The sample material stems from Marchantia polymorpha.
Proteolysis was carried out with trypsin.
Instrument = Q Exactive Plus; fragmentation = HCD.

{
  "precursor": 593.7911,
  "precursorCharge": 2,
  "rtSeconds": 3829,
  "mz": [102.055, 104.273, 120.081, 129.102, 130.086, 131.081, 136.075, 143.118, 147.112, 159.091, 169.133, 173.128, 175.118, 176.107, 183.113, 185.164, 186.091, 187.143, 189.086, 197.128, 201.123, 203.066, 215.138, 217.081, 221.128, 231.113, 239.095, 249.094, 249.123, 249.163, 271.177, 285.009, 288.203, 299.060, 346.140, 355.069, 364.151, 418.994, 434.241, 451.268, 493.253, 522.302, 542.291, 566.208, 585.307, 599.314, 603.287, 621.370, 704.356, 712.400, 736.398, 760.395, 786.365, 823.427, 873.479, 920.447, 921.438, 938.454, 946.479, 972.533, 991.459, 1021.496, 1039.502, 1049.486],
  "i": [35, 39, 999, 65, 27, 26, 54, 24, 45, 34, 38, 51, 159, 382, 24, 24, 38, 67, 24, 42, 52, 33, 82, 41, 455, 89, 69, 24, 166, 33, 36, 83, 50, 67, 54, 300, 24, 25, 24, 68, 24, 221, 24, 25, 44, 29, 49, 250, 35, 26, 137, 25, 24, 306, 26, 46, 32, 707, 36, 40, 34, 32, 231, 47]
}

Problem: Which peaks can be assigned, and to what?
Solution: immonium F = 120.081 | immonium Y = 136.075 | y1 = 175.118 | internal TD-CO = 189.086 | internal DS = 203.066 | internal TD = 217.081 | a2 = 221.128 | b2-H2O = 231.113 | b2 = 249.123 | y2-NH3 = 271.177 | y2 = 288.203 | b3-H2O = 346.140 | b3 = 364.151 | y3-NH3 = 434.241 | y3 = 451.268 | y4 = 522.302 | b5 = 566.208 | y5 = 621.370 | y6 = 736.398 | y7 = 823.427 | y8-H2O = 920.447 | y8-NH3 = 921.438 | y8 = 938.454 | y9-H2O = 1021.496 | y9 = 1039.502

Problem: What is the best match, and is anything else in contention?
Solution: FTDSDVAYLR [0.99]